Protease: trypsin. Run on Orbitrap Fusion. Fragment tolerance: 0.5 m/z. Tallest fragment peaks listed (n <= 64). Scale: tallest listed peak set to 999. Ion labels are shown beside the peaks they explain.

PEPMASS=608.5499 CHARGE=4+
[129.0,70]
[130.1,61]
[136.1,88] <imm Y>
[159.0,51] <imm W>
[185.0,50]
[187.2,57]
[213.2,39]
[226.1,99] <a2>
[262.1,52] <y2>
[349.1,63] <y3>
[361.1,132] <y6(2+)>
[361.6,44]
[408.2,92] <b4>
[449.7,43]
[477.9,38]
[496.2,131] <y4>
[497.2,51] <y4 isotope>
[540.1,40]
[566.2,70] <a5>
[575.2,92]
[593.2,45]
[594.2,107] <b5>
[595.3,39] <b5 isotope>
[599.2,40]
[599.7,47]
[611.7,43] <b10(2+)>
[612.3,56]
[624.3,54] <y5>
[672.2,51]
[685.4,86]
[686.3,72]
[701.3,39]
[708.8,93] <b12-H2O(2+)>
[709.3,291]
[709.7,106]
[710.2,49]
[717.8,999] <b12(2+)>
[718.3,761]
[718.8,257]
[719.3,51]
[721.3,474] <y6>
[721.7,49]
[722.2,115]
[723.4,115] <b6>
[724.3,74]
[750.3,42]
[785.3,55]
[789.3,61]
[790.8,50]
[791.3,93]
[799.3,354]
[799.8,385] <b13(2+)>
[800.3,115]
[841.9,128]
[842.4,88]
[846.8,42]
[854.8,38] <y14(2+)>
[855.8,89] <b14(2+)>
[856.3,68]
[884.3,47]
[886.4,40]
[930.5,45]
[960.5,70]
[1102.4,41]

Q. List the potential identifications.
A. RPPGWENTQRPDYIPQFSDK
Match probability: 99%

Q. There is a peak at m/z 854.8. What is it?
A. The peak at m/z 854.8 is the ion y14(2+), which here means the last 14 residues (NTQRPDYIPQFSDK), charge 2+.

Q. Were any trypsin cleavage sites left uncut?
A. No site was missed.

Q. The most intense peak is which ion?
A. What appears at m/z 717.8 is b12(2+), namely the first 12 residues (RPPGWENTQRPD), charge 2+.